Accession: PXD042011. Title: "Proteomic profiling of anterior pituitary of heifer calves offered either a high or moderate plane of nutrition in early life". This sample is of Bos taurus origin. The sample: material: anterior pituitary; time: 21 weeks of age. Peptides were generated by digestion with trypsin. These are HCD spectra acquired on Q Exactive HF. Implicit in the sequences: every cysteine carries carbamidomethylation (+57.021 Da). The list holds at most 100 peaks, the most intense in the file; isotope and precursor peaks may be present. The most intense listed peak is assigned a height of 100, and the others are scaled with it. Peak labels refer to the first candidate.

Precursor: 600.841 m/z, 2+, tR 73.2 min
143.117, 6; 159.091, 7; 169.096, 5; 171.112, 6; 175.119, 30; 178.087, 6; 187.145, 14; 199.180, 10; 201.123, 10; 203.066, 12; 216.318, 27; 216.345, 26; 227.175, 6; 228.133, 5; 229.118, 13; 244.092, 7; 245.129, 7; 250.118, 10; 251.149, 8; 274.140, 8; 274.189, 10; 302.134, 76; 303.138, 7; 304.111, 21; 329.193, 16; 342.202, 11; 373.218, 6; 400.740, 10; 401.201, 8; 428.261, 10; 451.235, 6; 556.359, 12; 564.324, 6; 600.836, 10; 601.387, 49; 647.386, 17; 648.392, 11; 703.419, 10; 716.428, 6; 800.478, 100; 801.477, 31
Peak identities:
175.119  y1
203.066  b2
245.129  int(PF)
274.140  a3
302.134  b3
303.138  b3 iso1
329.193  y3
400.740  y7^2
401.201  b4
428.261  y4
556.359  y5
600.836  parent^2
703.419  y6
800.478  y7
801.477  y7 iso1
Top hit: SDVVPFKVPGR
Chance of being right: 99%
Formula: C55H89N15O15
Calculated monoisotopic mass: 1199.6663 Da
Explained intensity: 53%
Cleavages seen: 8 of 10
Neutral mass: 1199.667 Da
Termini: one end was not made by the enzyme